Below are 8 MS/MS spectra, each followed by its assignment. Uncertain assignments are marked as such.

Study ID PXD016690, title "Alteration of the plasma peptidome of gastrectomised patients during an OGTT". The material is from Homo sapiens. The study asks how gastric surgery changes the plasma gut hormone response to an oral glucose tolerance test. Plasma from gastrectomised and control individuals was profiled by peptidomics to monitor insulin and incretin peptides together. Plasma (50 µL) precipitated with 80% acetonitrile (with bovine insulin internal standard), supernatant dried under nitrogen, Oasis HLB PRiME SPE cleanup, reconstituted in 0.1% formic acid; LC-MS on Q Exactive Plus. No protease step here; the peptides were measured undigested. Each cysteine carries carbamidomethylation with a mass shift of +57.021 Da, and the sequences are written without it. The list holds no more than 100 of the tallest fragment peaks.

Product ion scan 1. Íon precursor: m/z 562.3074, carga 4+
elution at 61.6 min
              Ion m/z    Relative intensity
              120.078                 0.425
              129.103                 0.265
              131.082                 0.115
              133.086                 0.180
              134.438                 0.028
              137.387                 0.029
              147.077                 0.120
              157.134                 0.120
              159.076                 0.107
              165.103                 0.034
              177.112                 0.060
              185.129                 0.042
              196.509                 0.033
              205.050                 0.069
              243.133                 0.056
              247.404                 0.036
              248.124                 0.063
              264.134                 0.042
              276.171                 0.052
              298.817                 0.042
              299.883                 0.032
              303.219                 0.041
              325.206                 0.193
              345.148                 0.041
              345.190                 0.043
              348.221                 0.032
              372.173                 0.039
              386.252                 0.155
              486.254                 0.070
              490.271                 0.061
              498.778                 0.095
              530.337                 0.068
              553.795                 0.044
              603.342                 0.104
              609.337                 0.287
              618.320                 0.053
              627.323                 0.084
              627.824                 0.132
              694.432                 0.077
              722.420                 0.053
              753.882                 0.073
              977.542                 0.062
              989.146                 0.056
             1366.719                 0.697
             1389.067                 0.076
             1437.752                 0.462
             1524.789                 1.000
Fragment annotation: 120.078 -> imm. F; 131.082 -> internal SA-28; 147.077 -> y1; 157.134 -> internal AL-28; 159.076 -> internal SA; 185.129 -> internal AL; 243.133 -> internal LE; 248.124 -> y2; 276.171 -> b2; 372.173 -> internal LEE; 553.795 -> y9-18^2; 603.342 -> y5; 609.337 -> b5; 618.320 -> y10-18^2; 627.323 -> y10^2; 694.432 -> a6; 722.420 -> b6; 753.882 -> y13-18^2; 977.542 -> y8-18; 1366.719 -> y11; 1437.752 -> y12; 1524.789 -> y13
Candidates, best first:
1. FKVSFLSALEEYTKKLNTQ - firm, 99%
Modifications: none
Monoisotopic mass: 2245.1994 Da
Error: +0.5 ppm
Organism: Homo sapiens
Neutral mass: 2245.200 Da

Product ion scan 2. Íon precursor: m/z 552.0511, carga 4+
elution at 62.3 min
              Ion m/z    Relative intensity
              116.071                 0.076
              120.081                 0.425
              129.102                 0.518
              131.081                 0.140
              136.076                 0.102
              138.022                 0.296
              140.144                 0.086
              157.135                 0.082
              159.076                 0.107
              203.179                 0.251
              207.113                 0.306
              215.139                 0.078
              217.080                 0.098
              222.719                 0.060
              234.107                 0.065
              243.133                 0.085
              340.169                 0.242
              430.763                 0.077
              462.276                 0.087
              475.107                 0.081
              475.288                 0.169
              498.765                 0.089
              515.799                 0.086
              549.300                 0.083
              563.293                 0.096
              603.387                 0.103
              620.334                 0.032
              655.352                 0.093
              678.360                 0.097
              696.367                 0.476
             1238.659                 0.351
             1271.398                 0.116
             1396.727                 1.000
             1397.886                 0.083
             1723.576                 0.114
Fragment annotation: 120.081 -> imm. F; 131.081 -> internal SA-28; 136.076 -> imm. Y; 159.076 -> internal SA; 207.113 -> a2; 215.139 -> internal LE-28; 217.080 -> y2-17; 234.107 -> y2; 243.133 -> internal LE; 462.276 -> b4; 475.288 -> y4; 498.765 -> y8^2; 549.300 -> b5; 563.293 -> y9^2; 603.387 -> y5; 620.334 -> b16^3; 655.352 -> y11^2; 678.360 -> b6-18; 696.367 -> b6; 1238.659 -> y10; 1396.727 -> y12
Candidates, best first:
1. SFKVSFLSALEEYTKKLNT - firm, 99%
Modifications: none
Monoisotopic mass: 2204.1729 Da
Error: +1.1 ppm
Organism: Homo sapiens
Neutral mass: 2204.175 Da

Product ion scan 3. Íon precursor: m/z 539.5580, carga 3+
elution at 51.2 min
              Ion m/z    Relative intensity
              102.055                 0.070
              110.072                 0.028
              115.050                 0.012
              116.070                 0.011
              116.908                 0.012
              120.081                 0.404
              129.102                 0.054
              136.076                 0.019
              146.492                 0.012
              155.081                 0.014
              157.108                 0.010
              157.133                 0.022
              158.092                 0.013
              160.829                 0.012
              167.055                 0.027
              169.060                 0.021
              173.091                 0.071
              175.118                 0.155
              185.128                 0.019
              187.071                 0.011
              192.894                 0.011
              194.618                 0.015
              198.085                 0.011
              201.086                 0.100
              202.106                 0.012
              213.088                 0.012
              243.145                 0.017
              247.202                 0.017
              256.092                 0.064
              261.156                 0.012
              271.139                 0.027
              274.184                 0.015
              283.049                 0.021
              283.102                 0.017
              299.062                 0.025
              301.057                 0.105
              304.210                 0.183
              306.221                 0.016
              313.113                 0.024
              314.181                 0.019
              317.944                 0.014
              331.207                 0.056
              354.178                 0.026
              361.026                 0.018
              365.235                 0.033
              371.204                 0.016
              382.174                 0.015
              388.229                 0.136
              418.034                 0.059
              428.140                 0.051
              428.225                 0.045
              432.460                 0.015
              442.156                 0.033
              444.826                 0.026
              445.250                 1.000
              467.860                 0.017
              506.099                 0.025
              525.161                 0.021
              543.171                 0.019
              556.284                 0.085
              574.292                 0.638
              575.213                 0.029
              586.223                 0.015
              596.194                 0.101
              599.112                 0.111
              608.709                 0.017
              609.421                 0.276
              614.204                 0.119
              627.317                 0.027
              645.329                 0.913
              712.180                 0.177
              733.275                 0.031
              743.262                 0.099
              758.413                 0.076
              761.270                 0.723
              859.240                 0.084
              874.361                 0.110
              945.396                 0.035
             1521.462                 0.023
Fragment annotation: 120.081 -> imm. F; 243.145 -> b2; 354.178 -> b3-17; 371.204 -> b3; 428.225 -> b4; 556.284 -> b5
Candidates, best first:
1. KNQGQCGSCWAFSS - good, 90%
Modifications: only the fixed ones
Monoisotopic mass: 1615.6508 Da
Error: +0.9 ppm
Organism: Homo sapiens
Neutral mass: 1615.652 Da

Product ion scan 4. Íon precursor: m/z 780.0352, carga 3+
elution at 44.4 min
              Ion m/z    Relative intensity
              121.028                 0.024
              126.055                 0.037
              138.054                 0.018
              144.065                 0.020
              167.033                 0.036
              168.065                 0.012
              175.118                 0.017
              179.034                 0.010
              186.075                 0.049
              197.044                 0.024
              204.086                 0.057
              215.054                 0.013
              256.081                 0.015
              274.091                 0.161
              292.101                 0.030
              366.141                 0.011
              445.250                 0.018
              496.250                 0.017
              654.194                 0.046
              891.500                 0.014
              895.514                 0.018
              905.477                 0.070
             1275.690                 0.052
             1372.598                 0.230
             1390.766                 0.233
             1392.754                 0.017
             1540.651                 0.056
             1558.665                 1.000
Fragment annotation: 175.118 -> y1; 445.250 -> y5; 905.477 -> y9
Candidates, best first:
1. SVVGTAWTADSGEGDFLAEGGGVR - tentative, 60%
Neutral mass: 2337.084 Da

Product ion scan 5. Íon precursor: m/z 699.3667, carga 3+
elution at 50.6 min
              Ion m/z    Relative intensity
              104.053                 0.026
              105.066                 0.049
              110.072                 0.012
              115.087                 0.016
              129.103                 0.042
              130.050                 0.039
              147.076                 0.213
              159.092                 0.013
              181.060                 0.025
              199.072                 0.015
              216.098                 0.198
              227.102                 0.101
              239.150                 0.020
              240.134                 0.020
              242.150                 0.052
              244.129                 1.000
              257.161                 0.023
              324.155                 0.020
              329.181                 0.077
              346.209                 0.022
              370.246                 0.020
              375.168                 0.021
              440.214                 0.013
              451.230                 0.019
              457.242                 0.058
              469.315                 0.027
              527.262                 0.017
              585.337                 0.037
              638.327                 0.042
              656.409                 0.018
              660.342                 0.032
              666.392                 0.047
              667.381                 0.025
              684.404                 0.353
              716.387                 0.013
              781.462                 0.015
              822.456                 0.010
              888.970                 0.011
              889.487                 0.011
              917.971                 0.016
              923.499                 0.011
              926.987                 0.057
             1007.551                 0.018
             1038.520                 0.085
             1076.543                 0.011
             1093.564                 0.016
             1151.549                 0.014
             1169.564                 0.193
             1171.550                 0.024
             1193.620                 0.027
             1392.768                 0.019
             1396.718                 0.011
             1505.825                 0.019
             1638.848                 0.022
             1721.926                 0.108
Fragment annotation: 104.053 -> imm. M; 130.050 -> y1-17; 147.076 -> y1; 159.092 -> imm. W; 199.072 -> b2-17; 216.098 -> b2; 227.102 -> y2-17; 242.150 -> internal QL; 244.129 -> y2; 257.161 -> internal QK; 324.155 -> internal PPE; 329.181 -> b3; 370.246 -> internal LQK; 375.168 -> y3; 440.214 -> b4-17; 457.242 -> b4; 469.315 -> internal LQKV; 585.337 -> b5; 638.327 -> internal PPEWK; 656.409 -> a6; 666.392 -> b6-18; 667.381 -> b6-17; 684.404 -> b6; 781.462 -> b7; 917.971 -> b16-18^2; 926.987 -> b16^2; 1007.551 -> b9; 1193.620 -> b10; 1392.768 -> b12; 1505.825 -> b13; 1721.926 -> b15
Candidates, best first:
1. SQLQKVPPEWKALTDMPQ - firm, 99%
Modifications: none
Monoisotopic mass: 2095.0772 Da
Error: +0.5 ppm
Organism: Homo sapiens
Neutral mass: 2095.078 Da

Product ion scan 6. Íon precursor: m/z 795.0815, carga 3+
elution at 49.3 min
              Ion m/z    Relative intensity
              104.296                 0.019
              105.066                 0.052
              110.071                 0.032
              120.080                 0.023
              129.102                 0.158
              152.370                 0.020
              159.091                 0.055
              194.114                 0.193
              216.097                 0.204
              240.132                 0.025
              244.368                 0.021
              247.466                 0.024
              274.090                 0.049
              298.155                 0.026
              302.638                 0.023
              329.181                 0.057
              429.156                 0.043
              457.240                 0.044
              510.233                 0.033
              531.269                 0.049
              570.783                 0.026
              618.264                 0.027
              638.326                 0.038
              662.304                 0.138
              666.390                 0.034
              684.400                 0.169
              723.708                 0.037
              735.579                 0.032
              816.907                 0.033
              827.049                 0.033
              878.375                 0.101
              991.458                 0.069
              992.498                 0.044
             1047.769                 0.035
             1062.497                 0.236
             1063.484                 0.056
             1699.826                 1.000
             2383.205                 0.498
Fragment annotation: 159.091 -> imm. W; 216.097 -> b2; 329.181 -> b3; 457.240 -> b4; 510.233 -> internal PPEW; 531.269 -> y4; 638.326 -> internal PPEWK; 662.304 -> y5; 666.390 -> b6-18; 684.400 -> b6; 878.375 -> y7; 991.458 -> y8; 1062.497 -> y9; 1699.826 -> y14; 2383.205 -> parent
Candidates, best first:
1. SQLQKVPPEWKALTDMPQMR - good, 90%
Modifications: none
Monoisotopic mass: 2382.2188 Da
Error: +1.6 ppm
Organism: Homo sapiens
Neutral mass: 2382.223 Da

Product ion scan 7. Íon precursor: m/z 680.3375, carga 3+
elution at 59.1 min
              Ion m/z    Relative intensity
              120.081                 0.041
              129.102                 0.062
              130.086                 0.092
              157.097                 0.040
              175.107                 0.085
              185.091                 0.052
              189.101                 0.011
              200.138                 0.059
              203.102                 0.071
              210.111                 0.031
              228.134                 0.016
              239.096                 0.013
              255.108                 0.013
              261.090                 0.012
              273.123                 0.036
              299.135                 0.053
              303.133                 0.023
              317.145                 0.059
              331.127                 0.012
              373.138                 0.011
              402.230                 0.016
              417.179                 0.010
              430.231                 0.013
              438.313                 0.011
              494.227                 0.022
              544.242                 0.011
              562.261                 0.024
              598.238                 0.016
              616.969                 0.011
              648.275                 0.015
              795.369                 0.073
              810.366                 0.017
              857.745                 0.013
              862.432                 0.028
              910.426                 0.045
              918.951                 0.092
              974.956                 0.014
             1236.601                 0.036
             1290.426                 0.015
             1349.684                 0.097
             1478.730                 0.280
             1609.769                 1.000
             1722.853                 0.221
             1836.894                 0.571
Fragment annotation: 120.081 -> imm. F; 175.107 -> a2; 185.091 -> b2-18; 200.138 -> internal NI-28; 203.102 -> b2; 228.134 -> internal NI; 261.090 -> internal ME; 299.135 -> b3-18; 317.145 -> b3; 402.230 -> a4; 430.231 -> b4; 544.242 -> b5-17; 562.261 -> y10^2; 795.369 -> y7; 918.951 -> y16^2; 1236.601 -> y11; 1349.684 -> y12; 1478.730 -> b13; 1609.769 -> y14; 1722.853 -> y15; 1836.894 -> y16
Candidates, best first:
1. TTNIMEILRGDFSSANNR - good, 90%
Modifications: none
Monoisotopic mass: 2037.9902 Da
Error: +0.2 ppm
Organism: Homo sapiens
Neutral mass: 2037.991 Da

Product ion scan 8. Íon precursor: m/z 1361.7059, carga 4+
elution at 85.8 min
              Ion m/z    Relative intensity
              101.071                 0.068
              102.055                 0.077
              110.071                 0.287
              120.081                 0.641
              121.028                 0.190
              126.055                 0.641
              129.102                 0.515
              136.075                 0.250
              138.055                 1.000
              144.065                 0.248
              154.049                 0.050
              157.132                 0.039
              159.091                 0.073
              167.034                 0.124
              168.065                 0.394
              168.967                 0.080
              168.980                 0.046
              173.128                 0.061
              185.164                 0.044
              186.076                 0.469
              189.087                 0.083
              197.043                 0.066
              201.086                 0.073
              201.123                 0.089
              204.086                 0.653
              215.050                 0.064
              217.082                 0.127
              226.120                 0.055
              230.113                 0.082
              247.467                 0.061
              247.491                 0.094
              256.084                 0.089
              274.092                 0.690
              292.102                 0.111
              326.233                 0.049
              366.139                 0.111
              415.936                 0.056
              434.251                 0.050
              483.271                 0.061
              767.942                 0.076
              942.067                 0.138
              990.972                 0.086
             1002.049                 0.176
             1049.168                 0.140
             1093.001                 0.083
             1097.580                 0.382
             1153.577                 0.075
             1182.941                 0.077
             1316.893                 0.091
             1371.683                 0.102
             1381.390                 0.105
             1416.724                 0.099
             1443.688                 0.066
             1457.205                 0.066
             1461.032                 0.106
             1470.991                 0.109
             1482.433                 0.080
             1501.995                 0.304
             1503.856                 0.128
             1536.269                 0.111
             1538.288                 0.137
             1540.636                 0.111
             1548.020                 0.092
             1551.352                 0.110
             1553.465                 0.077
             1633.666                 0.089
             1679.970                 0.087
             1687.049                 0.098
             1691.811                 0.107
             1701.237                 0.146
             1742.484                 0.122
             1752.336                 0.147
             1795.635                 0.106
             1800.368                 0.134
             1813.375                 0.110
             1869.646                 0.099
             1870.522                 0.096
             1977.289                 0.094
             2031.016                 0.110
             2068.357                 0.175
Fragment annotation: none made
Candidates, best first: no reliable match
Neutral mass: 5442.794 Da